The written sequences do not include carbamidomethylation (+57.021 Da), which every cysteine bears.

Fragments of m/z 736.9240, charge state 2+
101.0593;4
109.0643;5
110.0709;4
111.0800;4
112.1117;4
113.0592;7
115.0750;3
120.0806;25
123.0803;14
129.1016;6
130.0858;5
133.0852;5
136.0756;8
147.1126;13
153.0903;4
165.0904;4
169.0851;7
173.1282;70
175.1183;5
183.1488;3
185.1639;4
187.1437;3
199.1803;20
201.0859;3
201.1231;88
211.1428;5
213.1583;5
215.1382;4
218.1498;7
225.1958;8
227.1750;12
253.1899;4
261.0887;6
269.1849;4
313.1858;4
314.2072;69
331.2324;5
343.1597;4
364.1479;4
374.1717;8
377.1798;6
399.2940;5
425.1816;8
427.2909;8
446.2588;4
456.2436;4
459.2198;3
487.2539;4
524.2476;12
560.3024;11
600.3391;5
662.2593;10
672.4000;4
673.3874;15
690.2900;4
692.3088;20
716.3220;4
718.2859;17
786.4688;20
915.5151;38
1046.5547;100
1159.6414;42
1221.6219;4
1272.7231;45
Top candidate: TVLIMELINN[Deamidated]IAK, 95%
Error: +1.0 ppm; Share of listed intensity explained: 72%; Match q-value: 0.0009; Observed mass: 1471.833 Da; Order not fixed by the main ion series: T1-V2
Annotation: 1046.5547 (y9), 201.1231 (b2), 173.1282 (a2), 314.2072 (b3), 1272.7231 (y11), 1159.6414 (y10), 915.5151 (y8), 786.4688 (y7), 199.1803 (internal-LI-CO), 673.3874 (y6), 147.1126 (y1), 227.1750 (internal-LI), 560.3024 (y5), 374.1717 (internal-IME), 427.2909 (b4), 218.1498 (y2), 129.1016 (y1-H2O), 261.0887 (internal-ME), 213.1583 (internal-VL), 399.2940 (a4), 331.2324 (y3), 130.0858 (y1-NH3), 446.2588 (y4), 185.1639 (internal-VL-CO), 343.1597 (internal-INN[Deamidated]), 456.2436 (internal-LINN[Deamidated])

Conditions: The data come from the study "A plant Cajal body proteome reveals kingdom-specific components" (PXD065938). Sample origin: Nicotiana benthamiana. The protein sample was treated with trypsin for digestion. Peaks come from MaxQuant's processed lists, in which most multiply charged fragments are given as 1+.